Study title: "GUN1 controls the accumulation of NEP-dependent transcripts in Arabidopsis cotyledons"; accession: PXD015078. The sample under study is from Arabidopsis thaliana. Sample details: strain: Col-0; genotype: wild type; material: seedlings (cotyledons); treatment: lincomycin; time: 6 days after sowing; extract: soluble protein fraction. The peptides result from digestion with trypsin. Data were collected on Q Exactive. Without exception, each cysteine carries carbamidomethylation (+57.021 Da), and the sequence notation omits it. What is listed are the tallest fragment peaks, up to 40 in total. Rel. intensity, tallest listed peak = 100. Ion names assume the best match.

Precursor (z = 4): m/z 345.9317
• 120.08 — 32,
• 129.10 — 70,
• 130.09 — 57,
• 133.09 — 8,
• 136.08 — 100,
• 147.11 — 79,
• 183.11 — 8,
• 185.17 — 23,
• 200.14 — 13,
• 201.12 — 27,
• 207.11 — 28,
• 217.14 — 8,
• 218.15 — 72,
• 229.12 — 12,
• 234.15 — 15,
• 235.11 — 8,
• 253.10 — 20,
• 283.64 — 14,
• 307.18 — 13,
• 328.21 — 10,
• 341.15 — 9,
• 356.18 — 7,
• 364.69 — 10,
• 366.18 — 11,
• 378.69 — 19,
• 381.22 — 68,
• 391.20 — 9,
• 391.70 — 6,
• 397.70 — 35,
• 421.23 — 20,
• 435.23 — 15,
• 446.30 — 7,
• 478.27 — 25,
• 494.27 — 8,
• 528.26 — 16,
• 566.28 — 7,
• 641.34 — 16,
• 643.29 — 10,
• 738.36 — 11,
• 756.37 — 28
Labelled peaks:
- 136.08: Y immonium
- 147.11: y1
- 218.15: y2
- 129.10: y1-H2O
- 381.22: y3
- 130.09: y1-NH3
- 120.08: F immonium
- 207.11: internal YA-CO
- 756.37: b6
- 201.12: a2
- 253.10: internal DH
- 378.69: b6++
- 641.34: b5
- 528.26: internal DHKF
- 435.23: b7++
- 200.14: y2-H2O
- 229.12: b2
- 738.36: b6-H2O
- 366.18: b3
- 391.20: internal KFD
- 494.27: b4
- 235.11: internal YA
Top candidate: IDHKFDLMYAK
Chance of being right: 99%
Mods: none
Molecular formula: C64H97N15O17S
Theoretical neutral mass: 1379.6908 Da
Mass error: +5.0 ppm
Order not fixed by the main ion series: I1-D2